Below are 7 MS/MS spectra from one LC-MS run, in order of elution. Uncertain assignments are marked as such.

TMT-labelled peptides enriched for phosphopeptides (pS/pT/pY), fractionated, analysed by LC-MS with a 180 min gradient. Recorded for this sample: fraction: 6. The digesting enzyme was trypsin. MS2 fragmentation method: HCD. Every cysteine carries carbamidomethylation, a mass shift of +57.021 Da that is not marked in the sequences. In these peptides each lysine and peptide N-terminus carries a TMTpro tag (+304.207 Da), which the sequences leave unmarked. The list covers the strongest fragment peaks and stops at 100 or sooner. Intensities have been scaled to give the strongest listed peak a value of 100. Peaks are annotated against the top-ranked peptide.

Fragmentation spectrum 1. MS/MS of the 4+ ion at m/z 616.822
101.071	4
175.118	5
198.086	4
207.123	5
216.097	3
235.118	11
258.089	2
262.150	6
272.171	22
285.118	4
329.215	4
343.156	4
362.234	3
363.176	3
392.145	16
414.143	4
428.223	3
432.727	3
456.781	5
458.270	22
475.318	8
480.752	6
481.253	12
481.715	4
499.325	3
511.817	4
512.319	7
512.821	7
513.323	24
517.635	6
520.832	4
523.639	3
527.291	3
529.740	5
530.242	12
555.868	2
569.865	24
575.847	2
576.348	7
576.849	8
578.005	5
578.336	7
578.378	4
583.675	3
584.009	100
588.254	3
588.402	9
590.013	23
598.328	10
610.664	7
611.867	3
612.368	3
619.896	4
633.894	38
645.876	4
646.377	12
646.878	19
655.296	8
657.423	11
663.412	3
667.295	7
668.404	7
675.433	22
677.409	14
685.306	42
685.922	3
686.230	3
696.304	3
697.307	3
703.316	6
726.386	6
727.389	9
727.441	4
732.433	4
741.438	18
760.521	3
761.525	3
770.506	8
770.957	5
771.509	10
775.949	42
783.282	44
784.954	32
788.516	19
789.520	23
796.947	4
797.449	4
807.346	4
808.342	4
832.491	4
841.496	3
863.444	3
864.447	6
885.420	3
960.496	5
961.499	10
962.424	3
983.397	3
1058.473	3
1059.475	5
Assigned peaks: Q immonium = 101.071, y1 = 175.118, y2 = 272.171, y6-H3PO4^2+ = 343.156, b1 = 362.234, y6^2+ = 392.145, y4-H3PO4 = 428.223, b6^2+ = 456.781, b7^2+ = 513.323, b8^2+ = 569.865, y5-H3PO4 = 588.254, b9^2+ = 633.894, b10-H2O^2+ = 668.404, b10^2+ = 677.409, y6-H3PO4 = 685.306, y5 = 686.230, b11-H2O^2+ = 732.433, b11^2+ = 741.438, b12-H2O^2+ = 775.949, y6 = 783.282, b12^2+ = 784.954, b13-H2O^2+ = 832.491, b13^2+ = 841.496, y8-H3PO4 = 885.420, y8 = 983.397
Candidate sequences:
#1 GSRPPLILQSQSLPCSS(+79.97)PR | 0.80
#2 GSRPPLILQSQSLPCS(+79.97)SPR | 0.15

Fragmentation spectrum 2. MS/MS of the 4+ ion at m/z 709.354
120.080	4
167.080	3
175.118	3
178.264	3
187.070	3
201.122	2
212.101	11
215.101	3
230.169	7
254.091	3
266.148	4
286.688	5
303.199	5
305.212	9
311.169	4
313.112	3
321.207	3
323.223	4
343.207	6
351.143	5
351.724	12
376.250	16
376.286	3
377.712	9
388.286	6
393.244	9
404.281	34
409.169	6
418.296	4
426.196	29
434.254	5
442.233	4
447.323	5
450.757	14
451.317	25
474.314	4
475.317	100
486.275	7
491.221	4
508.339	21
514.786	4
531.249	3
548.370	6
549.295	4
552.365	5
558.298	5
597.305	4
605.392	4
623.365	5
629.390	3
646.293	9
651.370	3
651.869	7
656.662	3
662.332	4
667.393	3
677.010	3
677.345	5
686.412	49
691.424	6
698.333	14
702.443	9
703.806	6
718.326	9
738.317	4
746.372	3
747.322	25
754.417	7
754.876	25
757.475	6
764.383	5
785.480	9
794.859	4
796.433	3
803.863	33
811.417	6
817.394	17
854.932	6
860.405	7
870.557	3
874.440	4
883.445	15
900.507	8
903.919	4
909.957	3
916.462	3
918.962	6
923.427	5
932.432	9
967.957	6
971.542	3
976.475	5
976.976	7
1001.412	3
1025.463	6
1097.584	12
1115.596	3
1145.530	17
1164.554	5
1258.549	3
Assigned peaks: int DA = 187.070, int SI = 201.122, int PN = 212.101, int VD = 215.101, tag ion = 305.212, int VPN = 311.169, b1 = 376.250, int PNVD = 426.196, a2 = 447.323, y1 = 451.317, b2 = 475.317, y2 = 508.339, y6^2+ = 531.249, y8-H3PO4^2+ = 597.305, y3 = 623.365, y8^2+ = 646.293, b4 = 686.412, y10-H3PO4^2+ = 698.333, y9^2+ = 703.806, y10-H2O^2+ = 738.317, y10^2+ = 747.322, y11-H3PO4^2+ = 754.876, b5 = 785.480, y11-H2O^2+ = 794.859, y11^2+ = 803.863, y12-H3PO4^2+ = 811.417, y13-H3PO4^2+ = 854.932, y12^2+ = 860.405, y14-H3PO4^2+ = 883.445, b6 = 900.507, y13^2+ = 903.919, y15-H3PO4^2+ = 918.962, y14-H2O^2+ = 923.427, y14^2+ = 932.432, y15^2+ = 967.957, b7 = 971.542, y16-H3PO4^2+ = 976.475, y16-H3PO4^2+ 13C = 976.976, y16^2+ = 1025.463, b9-H2O = 1097.584, b9 = 1115.596
Candidate sequences:
#1 AVPNVDAGSIISDTERS(+79.97)DDGK | 0.85
#2 AVPNVDAGSIISDT(+79.97)ERSDDGK | 0.10
Modified residues: phosphorylation on S17
Matched intensity: 60%
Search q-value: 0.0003

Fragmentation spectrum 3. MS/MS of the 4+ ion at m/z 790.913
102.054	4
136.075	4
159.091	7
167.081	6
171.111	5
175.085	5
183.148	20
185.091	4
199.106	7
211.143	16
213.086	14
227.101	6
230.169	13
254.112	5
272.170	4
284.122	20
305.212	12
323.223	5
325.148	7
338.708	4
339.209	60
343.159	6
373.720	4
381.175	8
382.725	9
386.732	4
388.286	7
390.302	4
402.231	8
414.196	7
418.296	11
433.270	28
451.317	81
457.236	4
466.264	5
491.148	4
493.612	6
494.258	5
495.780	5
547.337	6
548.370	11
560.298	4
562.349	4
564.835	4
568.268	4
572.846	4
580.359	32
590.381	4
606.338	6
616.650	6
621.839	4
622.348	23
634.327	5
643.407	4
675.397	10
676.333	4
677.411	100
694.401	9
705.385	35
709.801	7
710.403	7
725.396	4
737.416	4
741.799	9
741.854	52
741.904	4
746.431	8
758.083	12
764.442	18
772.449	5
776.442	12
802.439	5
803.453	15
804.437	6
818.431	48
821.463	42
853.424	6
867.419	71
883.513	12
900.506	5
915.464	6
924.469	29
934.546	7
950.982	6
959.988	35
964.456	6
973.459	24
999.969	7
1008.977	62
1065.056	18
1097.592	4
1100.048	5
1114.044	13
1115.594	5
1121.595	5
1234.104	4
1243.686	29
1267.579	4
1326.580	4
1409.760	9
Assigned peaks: E immonium = 102.054, int SP-H2O = 167.081, int LG = 171.111, int PL-CO = 183.148, int SP = 185.091, int TP = 199.106, int PL = 211.143, int DP = 213.086, int PE = 227.101, int PDA = 284.122, tag ion = 305.212, y3^2+ = 339.209, y4-H2O^2+ = 373.720, int PDAP = 381.175, y4^2+ = 382.725, a1 = 390.302, y5-H2O^2+ = 402.231, b1 = 418.296, y1 = 451.317, int PS(+79.97)PE = 491.148, int PDAPL = 494.258, b2 = 547.337, y2-H2O = 562.349, b7^2+ = 564.835, y8^2+ = 572.846, y2 = 580.359, b8^2+ = 622.348, b3 = 675.397, y3 = 677.411, b10-H3PO4^2+ = 705.385, y4-H2O = 746.431, y4 = 764.442, b4 = 776.442, y5-H2O = 803.453, y5-NH3 = 804.437, b12-H3PO4^2+ = 818.431, y5 = 821.463, b12^2+ = 867.419, b14-H3PO4^2+ = 924.469, y6 = 934.546, b15-H3PO4^2+ = 959.988, b14-H2O^2+ = 964.456, b14^2+ = 973.459, b15-H2O^2+ = 999.969, b15^2+ = 1008.977, b17-H3PO4^2+ = 1065.056, b17^2+ = 1114.044, b18-H3PO4^2+ = 1121.595, b20-NH3^2+ = 1234.104, b8 = 1243.686, b10-H3PO4 = 1409.760
Candidate sequences:
#1 LEQTPVRDPS(+79.97)PEPDAPLLGSPEK | 0.98
Modified residues: phosphorylation on S10
Matched intensity: 74%
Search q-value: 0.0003

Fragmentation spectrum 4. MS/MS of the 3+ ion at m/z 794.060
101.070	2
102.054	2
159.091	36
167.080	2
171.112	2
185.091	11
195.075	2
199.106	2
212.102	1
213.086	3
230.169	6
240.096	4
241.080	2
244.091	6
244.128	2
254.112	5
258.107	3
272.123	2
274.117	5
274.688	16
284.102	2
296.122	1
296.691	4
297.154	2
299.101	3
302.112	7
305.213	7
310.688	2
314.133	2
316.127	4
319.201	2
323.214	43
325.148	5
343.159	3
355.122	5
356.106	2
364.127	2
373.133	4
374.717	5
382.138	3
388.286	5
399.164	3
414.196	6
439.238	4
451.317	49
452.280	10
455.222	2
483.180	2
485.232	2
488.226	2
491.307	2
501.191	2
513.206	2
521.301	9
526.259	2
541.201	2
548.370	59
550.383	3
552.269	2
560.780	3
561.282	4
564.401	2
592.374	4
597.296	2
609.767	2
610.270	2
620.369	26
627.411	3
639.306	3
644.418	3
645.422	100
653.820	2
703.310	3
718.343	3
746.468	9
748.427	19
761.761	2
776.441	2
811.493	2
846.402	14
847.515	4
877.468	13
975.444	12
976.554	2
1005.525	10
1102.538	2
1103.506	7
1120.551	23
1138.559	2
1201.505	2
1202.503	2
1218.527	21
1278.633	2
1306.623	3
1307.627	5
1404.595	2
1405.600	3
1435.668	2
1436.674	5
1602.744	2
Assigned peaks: Q immonium = 101.070, E immonium = 102.054, W immonium = 159.091, int TP-CO = 171.112, int TP = 199.106, int QE-H2O = 240.096, int QD = 244.091, int QE = 258.107, int DW-CO = 274.117, y2^2+ = 274.688, int DW = 302.112, tag ion = 305.213, int WE = 316.127, y3^2+ = 323.214, int EQD-H2O = 355.122, int EQD = 373.133, y1 = 451.317, b1 = 452.280, int VQEQ = 485.232, int QEQD = 501.191, b2-H3PO4 = 521.301, y2 = 548.370, b3-H3PO4 = 620.369, y3-H2O = 627.411, y3 = 645.422, b3 = 718.343, y4 = 746.468, b4-H3PO4 = 748.427, b4 = 846.402, y5 = 847.515, b5-H3PO4 = 877.468, b5 = 975.444, y6 = 976.554, b6-H3PO4 = 1005.525, b6 = 1103.506, b7-H3PO4 = 1120.551, b7-NH3 = 1201.505, b7-NH3 13C = 1202.503, b7 = 1218.527, b8-H3PO4 = 1306.623, b8-H3PO4 13C = 1307.627, b8 = 1404.595, b8 13C = 1405.600, b9-H3PO4 = 1435.668
Candidate sequences:
#1 FS(+79.97)VQEQDWETTPPK | 0.98
Modified residues: phosphorylation on S2
Matched intensity: 79%
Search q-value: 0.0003

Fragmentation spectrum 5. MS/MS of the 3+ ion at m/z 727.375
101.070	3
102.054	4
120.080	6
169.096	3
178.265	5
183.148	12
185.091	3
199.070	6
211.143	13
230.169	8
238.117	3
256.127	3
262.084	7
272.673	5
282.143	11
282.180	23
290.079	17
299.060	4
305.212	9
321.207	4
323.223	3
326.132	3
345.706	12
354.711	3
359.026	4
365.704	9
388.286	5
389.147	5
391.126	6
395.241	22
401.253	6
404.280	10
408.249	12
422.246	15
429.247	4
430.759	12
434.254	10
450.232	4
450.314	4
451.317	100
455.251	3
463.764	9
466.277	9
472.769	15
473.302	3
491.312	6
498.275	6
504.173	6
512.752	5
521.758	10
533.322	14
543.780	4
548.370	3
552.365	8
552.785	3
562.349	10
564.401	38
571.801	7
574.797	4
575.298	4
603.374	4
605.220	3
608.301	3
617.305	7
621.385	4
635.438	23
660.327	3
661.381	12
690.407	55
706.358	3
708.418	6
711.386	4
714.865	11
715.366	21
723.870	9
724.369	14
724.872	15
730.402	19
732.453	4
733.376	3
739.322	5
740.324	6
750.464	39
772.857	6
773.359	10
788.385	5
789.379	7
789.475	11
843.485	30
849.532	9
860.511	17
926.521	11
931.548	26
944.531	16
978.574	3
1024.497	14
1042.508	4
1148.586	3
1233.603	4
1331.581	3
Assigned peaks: Q immonium = 101.070, E immonium = 102.054, tag ion = 305.212, int CEV = 389.147, b1 = 434.254, y1 = 451.317, int CEVD = 504.173, b2 = 533.322, y2 = 564.401, y3 = 635.438, b3 = 661.381, y10-H3PO4^2+ = 711.386, b4-H2O = 730.402, y4-H2O = 732.453, y4 = 750.464, b5-H2O = 843.485, y5 = 849.532, b6-H3PO4 = 944.531, y6 = 978.574, b6-H2O = 1024.497, b6 = 1042.508, b8-H3PO4 = 1233.603, b8 = 1331.581
Candidate sequences:
#1 Q(+0.98)VQSLT(+79.97)CEVDALK | 0.90
Modified residues: deamidation on Q1 and phosphorylation on T6
Matched intensity: 36%

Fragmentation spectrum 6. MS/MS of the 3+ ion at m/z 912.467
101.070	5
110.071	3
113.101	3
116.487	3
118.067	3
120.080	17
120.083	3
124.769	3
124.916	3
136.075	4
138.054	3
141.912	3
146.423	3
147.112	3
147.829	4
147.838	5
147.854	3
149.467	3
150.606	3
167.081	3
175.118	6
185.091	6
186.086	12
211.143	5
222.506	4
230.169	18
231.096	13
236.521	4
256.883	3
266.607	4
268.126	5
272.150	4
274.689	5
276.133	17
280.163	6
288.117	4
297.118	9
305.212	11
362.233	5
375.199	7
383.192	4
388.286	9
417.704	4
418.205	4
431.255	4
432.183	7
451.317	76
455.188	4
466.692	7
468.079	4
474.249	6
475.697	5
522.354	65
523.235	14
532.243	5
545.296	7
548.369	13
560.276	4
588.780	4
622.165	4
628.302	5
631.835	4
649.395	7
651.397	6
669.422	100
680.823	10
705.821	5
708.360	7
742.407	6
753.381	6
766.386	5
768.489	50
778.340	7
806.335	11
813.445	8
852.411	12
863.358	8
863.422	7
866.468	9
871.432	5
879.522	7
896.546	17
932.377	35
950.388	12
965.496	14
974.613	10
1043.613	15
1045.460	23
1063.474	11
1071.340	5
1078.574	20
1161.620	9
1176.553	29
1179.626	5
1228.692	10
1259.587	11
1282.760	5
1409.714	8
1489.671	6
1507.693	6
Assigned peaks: Q immonium = 101.070, F immonium = 120.080, Y immonium = 136.075, int GQ = 186.086, int TE = 231.096, int QF = 276.133, int TEG = 288.117, tag ion = 305.212, b1 = 362.233, int FQV = 375.199, b2-H3PO4 = 431.255, y1 = 451.317, y2 = 522.354, b3-H3PO4 = 545.296, y3 = 669.422, b4-H3PO4 = 708.360, y4 = 768.489, a4 = 778.340, b4 = 806.335, b6-H3PO4 = 852.411, b5 = 863.358, y5-NH3 = 879.522, y5 = 896.546, b6-H2O = 932.377, b6 = 950.388, b7-H3PO4 = 965.496, y6 = 1043.613, b7-H2O = 1045.460, b7 = 1063.474, b8-H3PO4 = 1078.574, b8 = 1176.553, b9-H3PO4 = 1179.626, y8 = 1228.692, b9-H2O = 1259.587, b11-H3PO4 = 1409.714, b11-H2O = 1489.671, b11 = 1507.693
Candidate sequences:
#1 GS(+79.97)NYGSLLTTEGQFQVFAK | 0.98
Modified residues: phosphorylation on S2
Matched intensity: 66%
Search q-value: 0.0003

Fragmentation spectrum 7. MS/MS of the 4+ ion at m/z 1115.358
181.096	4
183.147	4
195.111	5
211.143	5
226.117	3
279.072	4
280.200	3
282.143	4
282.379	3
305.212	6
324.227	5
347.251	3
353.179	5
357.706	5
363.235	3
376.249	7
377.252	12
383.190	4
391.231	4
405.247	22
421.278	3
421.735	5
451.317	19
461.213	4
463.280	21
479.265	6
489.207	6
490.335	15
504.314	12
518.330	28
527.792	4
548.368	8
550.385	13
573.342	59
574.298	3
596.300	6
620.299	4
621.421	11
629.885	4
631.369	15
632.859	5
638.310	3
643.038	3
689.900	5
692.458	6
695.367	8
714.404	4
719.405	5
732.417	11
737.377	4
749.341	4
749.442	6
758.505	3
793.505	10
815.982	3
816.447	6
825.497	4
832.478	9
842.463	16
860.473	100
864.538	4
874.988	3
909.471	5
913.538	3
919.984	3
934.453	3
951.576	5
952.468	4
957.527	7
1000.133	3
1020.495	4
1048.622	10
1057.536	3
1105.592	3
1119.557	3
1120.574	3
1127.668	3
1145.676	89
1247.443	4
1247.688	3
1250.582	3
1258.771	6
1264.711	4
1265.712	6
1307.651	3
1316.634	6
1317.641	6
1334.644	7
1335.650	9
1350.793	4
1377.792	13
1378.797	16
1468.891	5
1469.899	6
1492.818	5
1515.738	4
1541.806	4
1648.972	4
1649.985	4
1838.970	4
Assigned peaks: int PL-CO = 183.147, int PP = 195.111, int PL = 211.143, int QP = 226.117, int T(+79.97)P = 279.072, int PPS = 282.143, tag ion = 305.212, int PLL = 324.227, int PPSA = 353.179, b1 = 376.249, int PPPL = 405.247, int PPLL = 421.278, y1 = 451.317, b2 = 463.280, int PPPLL = 518.330, y2 = 550.385, y9^2+ = 573.342, y3 = 621.421, y10^2+ = 629.885, b4 = 631.369, y4 = 692.458, b5-H2O = 714.404, b5 = 732.417, y5 = 793.505, a6 = 832.478, b6-H2O = 842.463, b6 = 860.473, y6 = 864.538, y7 = 951.576, b7 = 957.527, y8 = 1048.622, y9-H2O = 1127.668, y9 = 1145.676, b10-NH3 = 1247.688, y10 = 1258.771, b10 = 1264.711, b10 13C = 1265.712, b11 = 1377.792, b11 13C = 1378.797, y12 = 1468.891, y12 13C = 1469.899, y14-H2O = 1648.972, y14-H2O 13C = 1649.985
Candidate sequences:
#1 ASPATQPPPLLPPST(+79.97)PGPDATVVGSAPTPLLPPSATAAVK with an M+1 precursor | 0.30
#2 ASPATQPPPLLPPSTPGPDATVVGSAPT(+79.97)PLLPPSATAAVK with an M+1 precursor | 0.25
#3 ASPATQPPPLLPPSTPGPDATVVGS(+79.97)APTPLLPPSATAAVK with an M+1 precursor | 0.15
#4 ASPATQPPPLLPPS(+79.97)TPGPDATVVGSAPTPLLPPSATAAVK with an M+1 precursor | 0.15